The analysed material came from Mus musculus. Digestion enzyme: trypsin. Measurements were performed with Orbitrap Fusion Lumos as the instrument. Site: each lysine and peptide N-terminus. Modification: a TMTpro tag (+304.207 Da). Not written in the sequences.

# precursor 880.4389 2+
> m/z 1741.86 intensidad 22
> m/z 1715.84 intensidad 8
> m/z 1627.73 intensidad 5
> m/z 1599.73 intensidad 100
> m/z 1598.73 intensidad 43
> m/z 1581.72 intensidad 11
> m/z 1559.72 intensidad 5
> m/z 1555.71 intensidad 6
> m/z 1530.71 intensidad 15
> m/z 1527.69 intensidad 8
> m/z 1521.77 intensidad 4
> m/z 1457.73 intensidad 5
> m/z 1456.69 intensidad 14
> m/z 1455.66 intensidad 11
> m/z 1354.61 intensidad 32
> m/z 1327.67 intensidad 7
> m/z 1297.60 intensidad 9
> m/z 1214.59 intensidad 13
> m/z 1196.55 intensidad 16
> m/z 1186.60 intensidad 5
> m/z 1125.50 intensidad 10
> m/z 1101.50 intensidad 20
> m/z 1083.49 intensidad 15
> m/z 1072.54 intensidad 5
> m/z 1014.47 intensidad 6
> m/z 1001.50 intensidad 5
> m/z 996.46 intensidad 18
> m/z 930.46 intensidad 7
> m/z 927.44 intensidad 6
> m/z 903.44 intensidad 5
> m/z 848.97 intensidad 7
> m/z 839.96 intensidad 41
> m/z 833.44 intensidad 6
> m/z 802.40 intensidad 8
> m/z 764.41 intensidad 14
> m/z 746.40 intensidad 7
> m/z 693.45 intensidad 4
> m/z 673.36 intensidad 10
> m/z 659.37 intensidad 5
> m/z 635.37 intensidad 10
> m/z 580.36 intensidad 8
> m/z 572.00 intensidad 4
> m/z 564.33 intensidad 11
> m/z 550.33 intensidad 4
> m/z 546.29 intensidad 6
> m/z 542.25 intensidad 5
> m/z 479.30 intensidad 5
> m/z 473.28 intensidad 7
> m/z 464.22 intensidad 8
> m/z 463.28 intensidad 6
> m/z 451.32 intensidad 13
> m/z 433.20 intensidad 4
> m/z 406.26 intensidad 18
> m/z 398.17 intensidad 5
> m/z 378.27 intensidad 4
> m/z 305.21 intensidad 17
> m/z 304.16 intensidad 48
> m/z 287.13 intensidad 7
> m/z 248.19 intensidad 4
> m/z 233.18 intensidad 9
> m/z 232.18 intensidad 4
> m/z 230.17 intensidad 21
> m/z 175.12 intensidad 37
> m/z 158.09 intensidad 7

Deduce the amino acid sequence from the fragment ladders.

A neutral mass of 1758.863 Da follows from the precursor at m/z 880.4389 with charge 2+.

y ladder from the C-terminus, baseline water + proton = 19.018:
y1 175.12: +156.10 = R
y2 304.16: +129.04 = E
y3 433.20: +129.04 = E
y4 546.29: +113.09 = L/I
y5 659.37: +113.08 = L/I
y6 746.40: +87.03 = S
y7 833.44: +87.04 = S
y8 996.46: +163.02 = M(+31.99)
y9 1125.50: +129.04 = E
y10 1196.55: +71.05 = A
y11 1297.60: +101.05 = T
y12 1354.61: +57.01 = G
Intact peptide (MH+) less the final y ion: 405.26 = T with the terminal +304.21

Stepping through the b ions from the N-terminus, beginning from a proton (1.007):
b1 406.26: +405.25 = T with the terminal +304.21
b2 463.28: +57.02 = G
b3 564.33: +101.05 = T
b4 635.37: +71.04 = A
b5 764.41: +129.04 = E
b6 927.44: +163.03 = M(+31.99)
b7 1014.47: +87.03 = S
b8 1101.50: +87.03 = S
b9 1214.59: +113.09 = L/I
b10 1327.67: +113.08 = L/I
The gap from the last b ion to the whole peptide (MH+, less water) is 414.19, which corresponds to a gap that this step does not resolve

Matched to TGTAEM(+31.99)SSILEER, 1758.863 Da calc. The masses do not tell L from I, so that choice is not read from the ladders.

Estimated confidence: strong, 90%
Fragment ions:
304.16,y2
175.12,y1
1354.61,y12
1101.50,b8
406.26,b1
996.46,y8
305.21,intact tag
1196.55,y10
1083.49,b8-H2O
764.41,b5
1214.59,b9
564.33,b3
635.37,b4
1125.50,y9
1297.60,y11
158.09,y1-NH3
1327.67,b10
746.40,y6
287.13,y2-NH3
463.28,b2
546.29,y4
927.44,b6
1014.47,b7
833.44,y7
1186.60,a9
659.37,y5
433.20,y3
378.27,a1